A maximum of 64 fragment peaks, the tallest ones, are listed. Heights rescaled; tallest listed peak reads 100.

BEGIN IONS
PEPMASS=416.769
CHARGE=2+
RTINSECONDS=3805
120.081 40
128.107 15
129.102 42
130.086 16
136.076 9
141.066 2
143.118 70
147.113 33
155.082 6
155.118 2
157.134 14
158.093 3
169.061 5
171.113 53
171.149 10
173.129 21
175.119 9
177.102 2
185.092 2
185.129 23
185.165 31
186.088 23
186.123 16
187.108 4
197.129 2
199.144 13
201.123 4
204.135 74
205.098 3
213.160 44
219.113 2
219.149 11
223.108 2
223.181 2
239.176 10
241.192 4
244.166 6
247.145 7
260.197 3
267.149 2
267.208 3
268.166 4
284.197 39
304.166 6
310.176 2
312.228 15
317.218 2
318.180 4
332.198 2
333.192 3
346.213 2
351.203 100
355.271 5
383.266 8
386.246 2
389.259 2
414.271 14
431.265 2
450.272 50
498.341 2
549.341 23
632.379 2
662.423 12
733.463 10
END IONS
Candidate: VALVVFGK
Probability: 99%
Modified residues: none
Molecular formula: C41H69N9O9
Intensity explained: 82%
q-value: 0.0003
From protein: Acetyltransferase, GNAT family (TDE_0035, Q73RQ0)
Protein positions: 105-112
Taxon: Treponema denticola
Identified fragments: imm(F) at 120.081, y1-H2O at 129.102, y1-NH3 at 130.086, a2 at 143.118, y1 at 147.113, int AL-CO at 157.134, b2 at 171.113, int VV-CO at 171.149, int FG-CO at 177.102, int AL at 185.129, int LV-CO at 185.165, y2-H2O at 186.123, y2-NH3 at 187.108, int VV at 199.144, y2 at 204.135, int FG at 205.098, int LV at 213.160, int VF-CO at 219.149, int VF at 247.145, b3 at 284.197, int VFG at 304.166, int LVV at 312.228, y3-H2O at 333.192, int VVF at 346.213, y3 at 351.203, a4 at 355.271, b4 at 383.266, y4 at 450.272, y5 at 549.341, y6 at 662.423, y7 at 733.463

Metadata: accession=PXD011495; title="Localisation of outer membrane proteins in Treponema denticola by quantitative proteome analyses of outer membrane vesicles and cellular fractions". Species of origin: Treponema denticola ATCC 35405. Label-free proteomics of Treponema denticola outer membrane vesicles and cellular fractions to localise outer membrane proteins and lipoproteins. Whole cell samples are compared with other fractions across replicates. Proteolysis was carried out with trypsin. Measured on Q Exactive (HCD).